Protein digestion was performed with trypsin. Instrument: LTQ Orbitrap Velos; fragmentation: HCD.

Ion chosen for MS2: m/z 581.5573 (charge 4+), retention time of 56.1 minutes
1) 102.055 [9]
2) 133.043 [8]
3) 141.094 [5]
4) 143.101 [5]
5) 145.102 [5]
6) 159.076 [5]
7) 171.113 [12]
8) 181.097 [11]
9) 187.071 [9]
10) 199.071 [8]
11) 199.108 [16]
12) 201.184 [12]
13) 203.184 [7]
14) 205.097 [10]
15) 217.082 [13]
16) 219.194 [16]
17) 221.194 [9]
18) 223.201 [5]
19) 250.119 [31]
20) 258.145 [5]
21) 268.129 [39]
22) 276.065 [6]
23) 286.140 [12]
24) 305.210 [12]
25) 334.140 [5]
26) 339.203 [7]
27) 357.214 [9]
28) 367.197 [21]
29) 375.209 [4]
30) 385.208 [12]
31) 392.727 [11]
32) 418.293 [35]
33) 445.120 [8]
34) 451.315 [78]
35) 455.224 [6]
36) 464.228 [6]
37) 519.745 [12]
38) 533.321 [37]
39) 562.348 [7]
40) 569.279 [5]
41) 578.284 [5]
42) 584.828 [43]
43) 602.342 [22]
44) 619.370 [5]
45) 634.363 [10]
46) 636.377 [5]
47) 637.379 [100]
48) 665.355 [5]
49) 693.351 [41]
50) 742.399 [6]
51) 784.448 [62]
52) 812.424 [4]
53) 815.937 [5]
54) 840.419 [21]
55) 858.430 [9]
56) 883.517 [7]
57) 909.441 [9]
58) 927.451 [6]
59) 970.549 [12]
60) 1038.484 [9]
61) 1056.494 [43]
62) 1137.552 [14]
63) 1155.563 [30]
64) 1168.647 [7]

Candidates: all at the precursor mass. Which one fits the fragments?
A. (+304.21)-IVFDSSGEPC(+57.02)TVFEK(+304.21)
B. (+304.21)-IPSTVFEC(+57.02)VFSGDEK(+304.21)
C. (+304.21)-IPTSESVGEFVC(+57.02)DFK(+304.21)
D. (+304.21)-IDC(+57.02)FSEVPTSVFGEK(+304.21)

D
b and y ions that find a matching peak: 2 for A, 2 for B, 3 for C and 18 for D.

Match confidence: 99%
Assigned peaks:
451.315,y1
637.379,y3
784.448,y4
392.727,y4(2+)
883.517,y5
970.549,y6
1168.647,y8
584.828,y8(2+)
634.363,y9(2+)
742.399,y11(2+)
815.937,y12(2+)
418.293,b1
533.321,b2
693.351,b3
840.419,b4
927.451,b5
1056.494,b6
1155.563,b7
562.348,y2-H2O
619.370,y3-H2O
909.441,b5-H2O
1038.484,b6-H2O
1137.552,b7-H2O
665.355,a3
812.424,a4
159.076,internal GE-CO
171.113,internal PT-CO
181.097,internal PT-H2O
187.071,internal GE
199.071,internal SE-H2O
199.108,internal PT
205.097,internal FG
217.082,internal SE
268.129,internal PTS-H2O
276.065,internal DC(+57.02)
286.140,internal PTS
334.140,internal FGE
385.208,internal VPTS
102.055,imm(E)
133.043,imm(C(cam))
305.210,whole tag